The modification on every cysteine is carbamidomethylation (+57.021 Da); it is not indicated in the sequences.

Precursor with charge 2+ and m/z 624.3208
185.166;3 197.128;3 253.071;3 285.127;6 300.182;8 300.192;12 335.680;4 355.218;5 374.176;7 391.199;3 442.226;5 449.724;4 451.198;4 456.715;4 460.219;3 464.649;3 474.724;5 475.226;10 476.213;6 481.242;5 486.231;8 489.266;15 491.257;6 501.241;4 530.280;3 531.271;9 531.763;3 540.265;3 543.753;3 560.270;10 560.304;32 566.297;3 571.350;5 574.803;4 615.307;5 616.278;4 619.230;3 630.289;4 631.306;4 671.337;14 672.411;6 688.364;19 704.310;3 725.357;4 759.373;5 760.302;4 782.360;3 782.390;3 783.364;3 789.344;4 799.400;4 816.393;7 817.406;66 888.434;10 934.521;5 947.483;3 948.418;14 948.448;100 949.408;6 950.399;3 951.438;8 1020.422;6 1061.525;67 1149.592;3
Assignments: [(948.448, "y9"), (1061.525, "y10"), (817.406, "y8"), (560.304, "y6"), (688.364, "y7"), (489.266, "y5"), (671.337, "y7-17"), (300.192, "b3"), (560.270, "b5"), (531.271, "y10(2+)"), (816.393, "b8"), (374.176, "int IME"), (474.724, "y9(2+)"), (615.307, "prec-18(2+)"), (759.373, "b7"), (799.400, "y8-18"), (335.680, "y7-18(2+)")]
Ranking:
  SVIMEQAGLGDK, probability 99%
Elemental formula: C52H90N14O19S; Calculated monoisotopic mass: 1246.6227 Da; Error: +3.5 ppm; Explained intensity: 63%; Bonds covered: 7 of 11; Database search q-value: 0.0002; Protein match: DNA repair and recombination protein RadA (radA, A0ABY6HNX3); Residues: 117-128; Protein's organism: Candidatus Lokiarchaeum; Measured neutral mass: 1246.627 Da

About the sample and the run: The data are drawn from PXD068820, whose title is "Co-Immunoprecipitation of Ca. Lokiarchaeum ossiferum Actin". Sample from Candidatus Lokiarchaeum ossiferum. Sample conditions: material: formaldehyde-crosslinked cell lysate; treatment: anti-Lokiactin antibody pull-down; extract: immunoprecipitation, on-bead digest. Digestion of the proteins employed trypsin. MS instrument: timsTOF HT.